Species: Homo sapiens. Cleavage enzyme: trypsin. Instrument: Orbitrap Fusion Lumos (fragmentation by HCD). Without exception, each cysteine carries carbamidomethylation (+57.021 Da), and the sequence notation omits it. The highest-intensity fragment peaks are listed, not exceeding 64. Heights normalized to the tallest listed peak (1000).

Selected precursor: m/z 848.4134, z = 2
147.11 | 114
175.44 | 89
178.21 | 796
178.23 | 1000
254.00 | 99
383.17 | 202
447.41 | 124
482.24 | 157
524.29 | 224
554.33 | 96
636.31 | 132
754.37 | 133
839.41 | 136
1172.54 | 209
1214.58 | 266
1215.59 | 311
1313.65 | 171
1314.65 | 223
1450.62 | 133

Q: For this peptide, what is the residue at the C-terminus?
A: Residue: lysine (K).

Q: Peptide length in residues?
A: 14 residues long.

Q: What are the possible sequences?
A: TSGHVDK(gg)FADFMVK, 0.99

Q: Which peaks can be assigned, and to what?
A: y1+ = 147.11 | b4+ = 383.17 | b5+ = 482.24 | y4+ = 524.29 | y12++ = 754.37 | b7+ = 839.41 | b10+ = 1172.54 | y9+ = 1214.58 | y9+ isotope = 1215.59 | y10+ = 1313.65 | y10+ isotope = 1314.65 | b12+ = 1450.62

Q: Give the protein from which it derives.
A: Glycine--tRNA ligase (GARS1, P41250), residues 191 to 204.

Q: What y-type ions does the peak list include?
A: y1, y4, y9, y10 and y12.